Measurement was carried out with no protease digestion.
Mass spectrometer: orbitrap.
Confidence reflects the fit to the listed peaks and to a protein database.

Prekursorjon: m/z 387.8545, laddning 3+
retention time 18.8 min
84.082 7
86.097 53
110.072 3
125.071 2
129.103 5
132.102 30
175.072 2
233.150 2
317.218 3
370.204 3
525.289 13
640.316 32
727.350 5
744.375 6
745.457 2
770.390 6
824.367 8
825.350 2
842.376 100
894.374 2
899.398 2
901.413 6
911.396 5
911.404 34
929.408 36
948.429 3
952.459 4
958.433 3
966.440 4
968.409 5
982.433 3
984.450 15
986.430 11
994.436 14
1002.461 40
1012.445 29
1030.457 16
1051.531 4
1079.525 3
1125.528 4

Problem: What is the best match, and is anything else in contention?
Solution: RPRDDSDSTL
Reliability: 99%

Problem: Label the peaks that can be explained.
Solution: 86.097 (imm L/I), 132.102 (y1), 233.150 (y2), 525.289 (b4), 640.316 (b5), 727.350 (b6), 824.367 (b7-H2O), 825.350 (b7-NH3), 842.376 (b7), 901.413 (a8), 911.396 (b8-H2O), 929.408 (b8), 1002.461 (a9), 1012.445 (b9-H2O), 1030.457 (b9)

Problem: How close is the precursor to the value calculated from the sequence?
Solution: Compared with the calculated m/z (387.8547), the error amounts to -0.4 ppm.

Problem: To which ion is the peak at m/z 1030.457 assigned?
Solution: The peak at m/z 1030.457 comes from b9, that is, the first 9 residues (RPRDDSDST), charge 1+.